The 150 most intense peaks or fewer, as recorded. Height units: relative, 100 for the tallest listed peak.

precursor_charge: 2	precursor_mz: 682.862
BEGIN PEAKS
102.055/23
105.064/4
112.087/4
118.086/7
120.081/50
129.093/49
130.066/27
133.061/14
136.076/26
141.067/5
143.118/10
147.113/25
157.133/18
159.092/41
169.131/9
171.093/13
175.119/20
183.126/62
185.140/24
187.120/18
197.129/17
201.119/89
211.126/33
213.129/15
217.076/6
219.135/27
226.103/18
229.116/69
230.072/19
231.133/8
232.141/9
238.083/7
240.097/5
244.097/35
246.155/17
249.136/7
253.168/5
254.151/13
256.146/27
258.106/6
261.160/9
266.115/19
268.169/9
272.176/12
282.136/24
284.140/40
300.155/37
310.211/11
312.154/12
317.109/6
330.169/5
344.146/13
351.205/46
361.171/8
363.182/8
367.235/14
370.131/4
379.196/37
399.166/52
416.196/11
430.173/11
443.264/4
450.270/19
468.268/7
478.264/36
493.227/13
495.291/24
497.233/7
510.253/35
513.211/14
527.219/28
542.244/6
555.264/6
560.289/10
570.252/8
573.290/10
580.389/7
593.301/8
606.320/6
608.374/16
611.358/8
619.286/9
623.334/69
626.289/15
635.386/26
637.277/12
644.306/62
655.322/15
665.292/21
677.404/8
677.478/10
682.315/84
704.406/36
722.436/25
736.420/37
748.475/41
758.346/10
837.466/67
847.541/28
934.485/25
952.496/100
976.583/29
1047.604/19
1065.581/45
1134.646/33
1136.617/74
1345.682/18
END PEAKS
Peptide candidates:
1. EVALN(deam)TIIFMGR	0.98
Modifications: deamidation on N5 | Intensity explained: 29% | Backbone bonds with an ion: 10 of 11 | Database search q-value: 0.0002
Identified fragments:
mz,ion
102.06,a1
112.09,immonium R-NH3
120.08,immonium F
175.12,y1
229.12,b2
232.14,y2
300.16,b3
312.15,internal-LN(deam)T-H2O
330.17,internal-LN(deam)T
363.18,y3
493.23,y4-NH3
510.25,y4
623.33,y5
736.42,y6
837.47,y7
934.49,y8-H2O
952.50,y8
1065.58,y9
1136.62,y10

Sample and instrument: The protease here was trypsin.